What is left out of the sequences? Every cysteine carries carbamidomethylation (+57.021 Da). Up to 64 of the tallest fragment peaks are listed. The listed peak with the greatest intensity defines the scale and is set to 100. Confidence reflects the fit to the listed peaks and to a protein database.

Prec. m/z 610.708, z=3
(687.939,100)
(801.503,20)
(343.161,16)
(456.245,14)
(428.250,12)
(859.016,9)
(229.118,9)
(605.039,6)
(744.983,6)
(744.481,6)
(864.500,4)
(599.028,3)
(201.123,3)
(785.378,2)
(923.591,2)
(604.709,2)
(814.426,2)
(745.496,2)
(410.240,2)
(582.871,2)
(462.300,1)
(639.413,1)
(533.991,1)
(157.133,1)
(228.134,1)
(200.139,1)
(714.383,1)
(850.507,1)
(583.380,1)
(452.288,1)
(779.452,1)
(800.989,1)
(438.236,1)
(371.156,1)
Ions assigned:
mz,ion
200.139,int(NL-CO)
201.123,a2+
228.134,int(NL)
229.118,b2+
343.161,b3+
428.250,a4+
438.236,b4-H2O+
452.288,int(PILQ)
456.245,b4+
462.300,y8++
582.871,y10++
604.709,prec-H2O+++
639.413,y11++
687.939,y12++
744.481,y13++
744.983,y13++ iso1
801.503,y14++
850.507,y15-NH3++
859.016,y15++
923.591,y8+
Peptide call: LDNLPILQPEKPIVLK
Estimated probability: 99%
Modifications: none; Matched intensity: 88%; Cleavages seen: 7 of 15; Order not fixed by the main ion series: L7-Q8, P9-K16

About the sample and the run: Sample details: run type: standard. Fragmentation used: HCD. Origin: chemical peptide synthesis.